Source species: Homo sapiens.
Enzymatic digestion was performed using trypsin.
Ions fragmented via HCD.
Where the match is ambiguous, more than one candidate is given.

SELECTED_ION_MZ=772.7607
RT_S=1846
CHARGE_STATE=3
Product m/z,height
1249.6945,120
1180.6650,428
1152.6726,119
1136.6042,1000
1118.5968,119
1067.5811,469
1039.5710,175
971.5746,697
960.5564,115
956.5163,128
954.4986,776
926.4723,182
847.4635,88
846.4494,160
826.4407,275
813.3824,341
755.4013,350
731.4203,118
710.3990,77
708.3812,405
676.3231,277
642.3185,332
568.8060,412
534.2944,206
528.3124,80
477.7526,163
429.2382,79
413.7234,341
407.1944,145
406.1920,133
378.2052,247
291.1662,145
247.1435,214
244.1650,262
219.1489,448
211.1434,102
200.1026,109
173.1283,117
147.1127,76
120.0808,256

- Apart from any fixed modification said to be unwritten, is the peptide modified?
  Yes, this peptide has deamidation on N18.

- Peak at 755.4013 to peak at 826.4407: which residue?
  The residue mass of alanine (A) is 71.0371, which matches the gap of 71.0394.

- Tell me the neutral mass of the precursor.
  Computed: 2315.260 Da. Method: (m/z − 1.00728) × 3.

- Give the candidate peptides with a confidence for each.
    RDEQILAQLLPLLHGNVN[Deamidated]GSK: firm, 98%

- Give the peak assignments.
  y1: 147.1127
int AQ: 200.1026
int LP: 211.1434
y3: 291.1662
b6++: 378.2052
y4: 406.1920
y8++: 407.1944
b7++: 413.7234
b8++: 477.7526
b9++: 534.2944
y11++: 568.8060
b5: 642.3185
y7: 676.3231
b6: 755.4013
y8: 813.3824
b7: 826.4407
y9: 926.4723
b8: 954.4986
b9: 1067.5811
y11-H2O: 1118.5968
y11: 1136.6042
a10: 1152.6726
b10: 1180.6650
y12: 1249.6945

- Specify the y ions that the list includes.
  y1, y3, y4, y7, y8, y9, y11 and y12.

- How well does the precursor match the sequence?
  Theoretical m/z 772.7605; mass error +0.2 ppm.

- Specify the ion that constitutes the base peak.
  At m/z 1136.6042: y11, corresponding to the last 11 residues (PLLHGNVNGSK), charge 1+.

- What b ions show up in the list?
  b5, b6, b7, b8, b9 and b10.